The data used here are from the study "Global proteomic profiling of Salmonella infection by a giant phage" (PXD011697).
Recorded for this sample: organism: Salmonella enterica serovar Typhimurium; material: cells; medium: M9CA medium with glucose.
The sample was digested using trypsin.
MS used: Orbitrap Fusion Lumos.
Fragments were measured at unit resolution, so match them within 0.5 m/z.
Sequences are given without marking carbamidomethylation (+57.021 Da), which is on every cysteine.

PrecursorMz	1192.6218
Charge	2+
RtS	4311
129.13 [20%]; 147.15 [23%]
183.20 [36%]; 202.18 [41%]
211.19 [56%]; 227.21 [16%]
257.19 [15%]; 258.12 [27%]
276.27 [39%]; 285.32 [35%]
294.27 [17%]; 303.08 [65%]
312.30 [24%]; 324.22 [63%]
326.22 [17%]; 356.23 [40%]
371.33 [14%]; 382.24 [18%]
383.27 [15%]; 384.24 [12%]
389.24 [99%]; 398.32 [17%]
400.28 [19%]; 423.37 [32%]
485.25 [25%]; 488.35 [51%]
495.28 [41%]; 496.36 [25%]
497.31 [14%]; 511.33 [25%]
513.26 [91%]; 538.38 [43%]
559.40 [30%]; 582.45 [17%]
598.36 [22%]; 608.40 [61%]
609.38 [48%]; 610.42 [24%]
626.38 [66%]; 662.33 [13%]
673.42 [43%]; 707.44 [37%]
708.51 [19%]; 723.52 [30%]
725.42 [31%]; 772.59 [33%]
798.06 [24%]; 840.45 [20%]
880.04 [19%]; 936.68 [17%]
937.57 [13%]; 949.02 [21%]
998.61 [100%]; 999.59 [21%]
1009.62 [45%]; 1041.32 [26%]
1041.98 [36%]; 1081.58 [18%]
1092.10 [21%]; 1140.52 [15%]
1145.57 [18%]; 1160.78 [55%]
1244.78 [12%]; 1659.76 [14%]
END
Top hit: SNTPILVDGKDVM[Oxidation]PEVNAVLEK
Est. probability: 50%
Close rivals: SNTPIIVDGKDVM[Oxidation]PEVNAVLEK, 50%
The sequence fits with Ile and with Leu.
Neutral mass: 2383.229 Da
Assigned peaks under the best match: {"y1-H2O": 129.13, "y1": 147.15, "b2": 202.18, "y2-H2O": 258.12, "y2": 276.27, "b3": 303.08, "y3-H2O": 371.33, "b4-H2O": 382.24, "y3": 389.24, "b4": 400.28, "a5": 485.25, "y4": 488.35, "b5-H2O": 495.28, "b5": 513.26, "y5": 559.40, "a6": 598.36, "b6-H2O": 608.40, "b6": 626.38, "y6": 673.42, "b7-H2O": 707.44, "b7": 725.42, "y7": 772.59, "b8": 840.45, "y16²⁺": 880.04, "y17²⁺": 936.68, "b18²⁺": 949.02, "y9": 998.61, "y9 isotope": 999.59, "y19²⁺": 1041.98, "y20²⁺": 1092.10, "y10": 1145.57, "y11": 1244.78, "y15": 1659.76}